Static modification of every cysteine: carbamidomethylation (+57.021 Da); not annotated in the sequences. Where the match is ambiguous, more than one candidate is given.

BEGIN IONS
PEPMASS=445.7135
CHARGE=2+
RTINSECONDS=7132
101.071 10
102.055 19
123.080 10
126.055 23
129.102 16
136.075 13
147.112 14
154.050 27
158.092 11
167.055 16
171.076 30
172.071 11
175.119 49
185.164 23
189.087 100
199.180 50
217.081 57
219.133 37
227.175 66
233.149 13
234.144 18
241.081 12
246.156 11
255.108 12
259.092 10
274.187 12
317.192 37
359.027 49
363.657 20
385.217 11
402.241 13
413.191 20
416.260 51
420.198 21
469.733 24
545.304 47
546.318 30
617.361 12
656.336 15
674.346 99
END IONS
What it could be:
  SEEEVAAR 99%
Modifications: none
Chemical formula: C35H59N11O16
Theoretical neutral mass: 889.4141 Da
Precursor mass error: -1.9 ppm
Matched intensity: 46%
Taxon: Homo sapiens
Measured neutral mass: 889.412 Da
Residues whose order the peaks leave open: S1-E2
Fragment ions:
189.087: a2+
674.346: y6+
217.081: b2+
416.260: y4+
175.119: y1+
545.304: y5+
317.192: y3+
102.055: imm(E)
656.336: y6-H2O+
241.081: internal EE-H2O
246.156: y2+
158.092: y1-NH3+
259.092: internal EE

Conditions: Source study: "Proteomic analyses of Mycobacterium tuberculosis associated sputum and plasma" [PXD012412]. Organisms in this study: Mycobacterium tuberculosis and Homo sapiens. Sample details: material: blood plasma; extract: FASP tryptic digest. Cleaved with trypsin. Which instrument and fragmentation? Q Exactive and HCD.